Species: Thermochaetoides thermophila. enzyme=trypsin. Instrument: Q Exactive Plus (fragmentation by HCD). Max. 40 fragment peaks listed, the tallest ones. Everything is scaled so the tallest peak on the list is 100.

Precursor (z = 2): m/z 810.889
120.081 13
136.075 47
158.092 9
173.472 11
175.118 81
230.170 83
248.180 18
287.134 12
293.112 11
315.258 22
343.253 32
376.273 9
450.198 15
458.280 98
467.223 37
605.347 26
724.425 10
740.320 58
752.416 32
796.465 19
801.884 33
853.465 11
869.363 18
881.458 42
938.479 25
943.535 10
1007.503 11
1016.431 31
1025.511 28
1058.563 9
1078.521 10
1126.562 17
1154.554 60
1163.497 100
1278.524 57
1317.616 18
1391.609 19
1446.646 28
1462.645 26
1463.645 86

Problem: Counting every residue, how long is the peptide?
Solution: Peptide length = 11 residues.

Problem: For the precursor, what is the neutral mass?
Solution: Computed: 1619.763 Da. Method: (m/z − 1.00728) × 2.

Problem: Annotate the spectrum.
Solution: 175.118 is y(1) +R; 467.223 is y(3) +YE; 740.320 is y(6) +GSE; 869.363 is y(7) +E; 1016.431 is y(8) +F; 1163.497 is y(9) +F; 1278.524 is y(10) +D; 343.253 is b(1) +[TMT6plex]-L; 458.280 is b(2) +D; 605.347 is b(3) +F; 752.416 is b(4) +F; 881.458 is b(5) +E; 938.479 is b(6) +G; 1025.511 is b(7) +S; 1154.554 is b(8) +E; 1317.616 is b(9) +Y; 1446.646 is b(10) +E; 158.092 is y(1)-17; 287.134 is y(2)-17; 450.198 is y(3)-17; 1007.503 is b(7)-18; 315.258 is a(1); 724.425 is a(4); 853.465 is a(5); 1126.562 is a(8); 801.884 is parent-18^2; 293.112 is internal EY; 120.081 is F immonium; 136.075 is Y immonium; 230.170 is tag ion

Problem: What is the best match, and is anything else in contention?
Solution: {"[TMT6plex]-LDFFEGSEYER": 0.99}

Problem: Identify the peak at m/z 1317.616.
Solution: Ion b(9) is the peak at m/z 1317.616: the first 9 residues (LDFFEGSEY), charge 1+.

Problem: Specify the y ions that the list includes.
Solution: y1, y3, y6, y7, y8, y9 and y10.